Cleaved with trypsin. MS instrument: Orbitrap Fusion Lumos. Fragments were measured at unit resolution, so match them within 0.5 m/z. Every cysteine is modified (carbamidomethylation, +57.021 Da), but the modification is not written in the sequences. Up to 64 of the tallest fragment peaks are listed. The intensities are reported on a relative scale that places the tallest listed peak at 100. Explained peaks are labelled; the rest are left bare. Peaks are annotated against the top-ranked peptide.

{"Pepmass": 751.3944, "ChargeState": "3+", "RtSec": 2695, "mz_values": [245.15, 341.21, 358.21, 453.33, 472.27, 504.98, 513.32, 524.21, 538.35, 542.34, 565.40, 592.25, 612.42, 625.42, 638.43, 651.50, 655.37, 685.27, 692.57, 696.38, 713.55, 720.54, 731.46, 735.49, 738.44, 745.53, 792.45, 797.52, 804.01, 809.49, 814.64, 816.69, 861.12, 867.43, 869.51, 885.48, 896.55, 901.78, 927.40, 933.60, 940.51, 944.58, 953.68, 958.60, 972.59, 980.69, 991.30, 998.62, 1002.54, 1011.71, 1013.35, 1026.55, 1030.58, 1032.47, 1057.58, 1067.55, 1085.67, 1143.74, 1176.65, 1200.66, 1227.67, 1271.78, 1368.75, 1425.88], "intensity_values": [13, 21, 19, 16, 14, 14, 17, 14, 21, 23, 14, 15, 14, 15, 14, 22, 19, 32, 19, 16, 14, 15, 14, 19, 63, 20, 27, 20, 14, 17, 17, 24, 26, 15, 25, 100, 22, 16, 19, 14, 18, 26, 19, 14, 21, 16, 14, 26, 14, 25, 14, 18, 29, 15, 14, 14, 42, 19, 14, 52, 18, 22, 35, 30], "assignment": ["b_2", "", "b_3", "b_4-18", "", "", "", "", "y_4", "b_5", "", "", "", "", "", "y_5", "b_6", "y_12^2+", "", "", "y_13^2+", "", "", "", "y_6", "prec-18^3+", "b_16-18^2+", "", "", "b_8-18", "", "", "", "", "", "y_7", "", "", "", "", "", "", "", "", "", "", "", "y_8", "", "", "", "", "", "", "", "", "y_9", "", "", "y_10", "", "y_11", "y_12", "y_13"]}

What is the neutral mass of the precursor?
Taking the proton mass 1.00728 off the m/z and then multiplying by 3 gives 2251.161 Da.

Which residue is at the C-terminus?
Lysine, written K.

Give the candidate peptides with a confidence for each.
EDLIALTAGPADSLFSLDYLK (prob. 99%)

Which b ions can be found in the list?
b2, b3, b5 and b6.